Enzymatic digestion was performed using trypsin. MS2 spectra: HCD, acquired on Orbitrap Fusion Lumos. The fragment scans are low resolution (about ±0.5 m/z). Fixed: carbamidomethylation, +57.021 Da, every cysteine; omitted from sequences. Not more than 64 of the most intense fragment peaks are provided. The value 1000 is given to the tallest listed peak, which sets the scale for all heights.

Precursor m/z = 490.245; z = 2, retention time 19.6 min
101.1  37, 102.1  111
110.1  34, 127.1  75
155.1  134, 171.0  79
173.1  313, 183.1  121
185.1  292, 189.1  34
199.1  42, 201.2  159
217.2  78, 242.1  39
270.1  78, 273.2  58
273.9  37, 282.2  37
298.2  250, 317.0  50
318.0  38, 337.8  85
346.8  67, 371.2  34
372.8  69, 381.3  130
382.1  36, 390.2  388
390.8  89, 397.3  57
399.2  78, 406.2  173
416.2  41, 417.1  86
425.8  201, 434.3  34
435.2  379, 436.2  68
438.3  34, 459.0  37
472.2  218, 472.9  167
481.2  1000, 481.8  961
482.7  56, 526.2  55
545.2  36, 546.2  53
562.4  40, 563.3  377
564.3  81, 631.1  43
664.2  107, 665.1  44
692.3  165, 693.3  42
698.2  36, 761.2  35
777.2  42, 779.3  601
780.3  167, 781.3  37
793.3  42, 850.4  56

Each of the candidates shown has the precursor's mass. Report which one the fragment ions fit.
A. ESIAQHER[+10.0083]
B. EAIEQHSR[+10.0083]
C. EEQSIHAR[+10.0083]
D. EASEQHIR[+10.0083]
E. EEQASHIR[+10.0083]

D, sequence EASEQHIR[+10.0083]. For the b and y ions, the match counts are 5 for A, 6 for B, 3 for C, 14 for D and 6 for E.

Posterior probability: 0.99
Interpreted peaks: {"185.1": "y1", "298.2": "y2", "435.2": "y3", "563.3": "y4", "282.2": "y4^2+", "692.3": "y5", "346.8": "y5^2+", "779.3": "y6", "390.2": "y6^2+", "850.4": "y7", "425.8": "y7^2+", "201.2": "b2", "417.1": "b4", "545.2": "b5", "546.2": "y4-17", "337.8": "y5-18^2+", "381.3": "y6-18^2+", "183.1": "b2-18", "270.1": "b3-18", "399.2": "b4-18", "664.2": "b6-18", "102.1": "a1", "173.1": "a2", "481.2": "precursor-18^2+", "110.1": "H immonium", "436.2": "y3 isotope", "564.3": "y4 isotope", "693.3": "y5 isotope", "780.3": "y6 isotope"}